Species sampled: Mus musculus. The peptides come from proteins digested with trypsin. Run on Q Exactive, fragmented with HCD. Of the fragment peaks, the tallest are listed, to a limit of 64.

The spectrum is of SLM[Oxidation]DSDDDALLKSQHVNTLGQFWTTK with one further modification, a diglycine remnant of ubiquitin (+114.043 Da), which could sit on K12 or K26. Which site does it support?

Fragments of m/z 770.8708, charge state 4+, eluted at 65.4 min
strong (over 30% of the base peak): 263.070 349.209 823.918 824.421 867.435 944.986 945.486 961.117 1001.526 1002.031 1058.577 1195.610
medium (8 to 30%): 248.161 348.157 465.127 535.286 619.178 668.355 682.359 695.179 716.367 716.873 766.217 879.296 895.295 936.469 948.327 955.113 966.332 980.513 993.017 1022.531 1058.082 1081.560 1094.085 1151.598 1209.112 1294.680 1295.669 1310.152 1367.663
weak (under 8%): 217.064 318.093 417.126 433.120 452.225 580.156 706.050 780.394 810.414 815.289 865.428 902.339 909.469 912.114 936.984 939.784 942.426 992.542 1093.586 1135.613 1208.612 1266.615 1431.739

The site of modification is K12; the peptide is SLM[Oxidation]DSDDDALLK[GG]SQHVNTLGQFWTTK. Modification at K12 explains y3+ at 349.209, y14++ at 823.918 and y7+ at 867.435; modification at K26 does not.

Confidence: secure, 99%
Labelled peaks:
y2+: 248.161
y3+: 349.209
y4+: 535.286
y5+: 682.359
y6+: 810.414
y7+: 867.435
y8+: 980.513
y9+: 1081.560
y10+: 1195.610
y11+: 1294.680
y12+: 1431.739
y12++: 716.367
y13++: 780.394
y14++: 823.918
y15++: 944.986
y16++: 1001.526
y17++: 1058.082
y18++: 1093.586
y20++: 1208.612
b3+: 348.157
b8+: 895.295
b9+: 966.332
y15-NH3++: 936.469
y16-NH3++: 993.017
b9-CH4SO+: 902.339
b9-H2O+: 948.327
int. M[Oxidation]D: 263.070
int. DSD: 318.093
int. DDDA: 417.126
int. DSDD: 433.120
int. SQHV: 452.225
int. M[Oxidation]DSD: 465.127
y14++ isotope: 824.421
y15++ isotope: 945.486
y16++ isotope: 1002.031
y17++ isotope: 1058.577